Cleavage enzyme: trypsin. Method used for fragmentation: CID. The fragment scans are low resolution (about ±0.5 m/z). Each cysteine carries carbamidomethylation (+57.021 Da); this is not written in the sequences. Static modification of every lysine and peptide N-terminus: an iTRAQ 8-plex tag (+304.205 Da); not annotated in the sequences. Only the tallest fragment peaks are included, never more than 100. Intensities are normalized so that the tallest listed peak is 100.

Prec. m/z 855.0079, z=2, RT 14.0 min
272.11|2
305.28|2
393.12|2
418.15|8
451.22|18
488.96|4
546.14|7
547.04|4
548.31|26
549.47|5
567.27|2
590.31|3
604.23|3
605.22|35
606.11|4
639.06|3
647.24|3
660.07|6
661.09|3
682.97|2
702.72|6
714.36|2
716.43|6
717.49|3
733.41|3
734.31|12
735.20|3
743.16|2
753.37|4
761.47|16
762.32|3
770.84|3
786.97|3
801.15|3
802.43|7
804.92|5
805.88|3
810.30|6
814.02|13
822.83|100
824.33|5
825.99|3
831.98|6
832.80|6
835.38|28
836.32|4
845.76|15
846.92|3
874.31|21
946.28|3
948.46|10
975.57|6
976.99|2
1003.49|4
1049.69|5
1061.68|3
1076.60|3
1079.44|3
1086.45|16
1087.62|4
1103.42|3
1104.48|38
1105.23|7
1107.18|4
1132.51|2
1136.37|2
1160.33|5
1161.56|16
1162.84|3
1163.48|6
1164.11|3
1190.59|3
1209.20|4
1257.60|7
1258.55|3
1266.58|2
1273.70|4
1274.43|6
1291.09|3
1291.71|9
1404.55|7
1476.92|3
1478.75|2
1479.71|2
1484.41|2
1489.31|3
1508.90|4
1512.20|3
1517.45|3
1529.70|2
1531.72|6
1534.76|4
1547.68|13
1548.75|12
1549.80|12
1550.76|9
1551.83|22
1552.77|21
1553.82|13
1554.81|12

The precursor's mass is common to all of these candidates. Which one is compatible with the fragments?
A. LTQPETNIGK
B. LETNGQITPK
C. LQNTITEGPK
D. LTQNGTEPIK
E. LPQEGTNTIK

C, LQNTITEGPK. Tally of matched b and y ions: 8 for A, 10 for B, 18 for C, 9 for D and 4 for E.

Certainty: 99%
Peak assignments:
b1: 418.15
y1: 451.22
y2: 548.31
y2 M+1: 549.47
y3: 605.22
y3 M+1: 606.11
a4: 733.41
y4: 734.31
y4 M+1: 735.20
b4: 761.47
b4 M+1: 762.32
y5: 835.38
y5 M+1: 836.32
p-H2O^2+: 845.76
b5: 874.31
y6: 948.46
b6: 975.57
b7-H2O: 1086.45
b7: 1104.48
b8: 1161.56
y8: 1163.48
y9-H2O: 1273.70
y9: 1291.71